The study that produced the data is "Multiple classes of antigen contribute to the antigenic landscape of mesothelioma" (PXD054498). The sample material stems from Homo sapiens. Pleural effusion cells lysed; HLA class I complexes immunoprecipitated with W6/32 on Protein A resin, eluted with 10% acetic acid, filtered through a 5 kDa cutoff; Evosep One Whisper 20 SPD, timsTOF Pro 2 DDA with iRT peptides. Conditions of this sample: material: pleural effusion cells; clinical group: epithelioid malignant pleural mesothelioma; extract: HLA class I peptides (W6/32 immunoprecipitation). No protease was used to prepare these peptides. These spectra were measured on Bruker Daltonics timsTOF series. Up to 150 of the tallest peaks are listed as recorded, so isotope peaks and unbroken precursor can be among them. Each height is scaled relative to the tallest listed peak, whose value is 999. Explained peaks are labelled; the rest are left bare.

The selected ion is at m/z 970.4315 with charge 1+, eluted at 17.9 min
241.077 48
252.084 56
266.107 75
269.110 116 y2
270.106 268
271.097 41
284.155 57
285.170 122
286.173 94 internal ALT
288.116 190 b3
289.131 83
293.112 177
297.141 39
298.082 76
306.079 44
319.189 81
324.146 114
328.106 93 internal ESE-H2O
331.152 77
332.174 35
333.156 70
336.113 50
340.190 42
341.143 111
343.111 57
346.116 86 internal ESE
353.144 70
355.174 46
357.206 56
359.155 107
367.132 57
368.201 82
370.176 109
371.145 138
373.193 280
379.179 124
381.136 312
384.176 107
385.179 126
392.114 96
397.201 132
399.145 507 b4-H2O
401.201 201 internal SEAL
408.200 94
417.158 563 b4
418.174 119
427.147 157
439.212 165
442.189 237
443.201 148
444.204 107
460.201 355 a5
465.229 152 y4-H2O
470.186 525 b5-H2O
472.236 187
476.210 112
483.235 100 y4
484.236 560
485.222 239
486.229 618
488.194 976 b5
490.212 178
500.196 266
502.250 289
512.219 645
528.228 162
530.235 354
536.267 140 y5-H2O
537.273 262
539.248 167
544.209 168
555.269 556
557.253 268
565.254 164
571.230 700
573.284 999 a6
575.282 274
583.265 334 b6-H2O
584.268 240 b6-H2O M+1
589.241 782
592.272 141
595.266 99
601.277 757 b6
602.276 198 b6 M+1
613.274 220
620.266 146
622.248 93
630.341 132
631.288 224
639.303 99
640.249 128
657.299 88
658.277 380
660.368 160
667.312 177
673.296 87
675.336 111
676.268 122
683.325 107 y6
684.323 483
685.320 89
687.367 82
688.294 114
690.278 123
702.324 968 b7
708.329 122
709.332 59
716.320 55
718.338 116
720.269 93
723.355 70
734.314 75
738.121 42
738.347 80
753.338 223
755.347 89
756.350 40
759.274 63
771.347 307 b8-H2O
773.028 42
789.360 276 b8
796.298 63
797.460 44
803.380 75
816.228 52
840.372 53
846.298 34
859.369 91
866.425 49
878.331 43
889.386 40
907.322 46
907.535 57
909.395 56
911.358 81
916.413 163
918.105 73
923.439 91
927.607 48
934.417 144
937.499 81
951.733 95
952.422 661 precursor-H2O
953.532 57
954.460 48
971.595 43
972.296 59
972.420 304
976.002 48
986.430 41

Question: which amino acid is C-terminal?
Tyrosine, symbol Y.

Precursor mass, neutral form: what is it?
969.424 Da, where the mass equals 1 times (m/z − 1.00728).

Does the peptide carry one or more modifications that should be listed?
No, none to report.

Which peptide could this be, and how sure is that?
AESEALTSY
Est. probability: 99%

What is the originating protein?
Voltage-gated chloride channel TMC4 (TMC4, Q7Z404), residues 283 to 291.

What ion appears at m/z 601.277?
Ion: b6. m/z: 601.277. Corresponds to the first 6 residues (AESEAL), charge 1+.

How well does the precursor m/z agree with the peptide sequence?
-5.0 ppm, based on a calculated m/z of 970.4364.

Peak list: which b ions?
b3, b4, b5, b6, b7 and b8.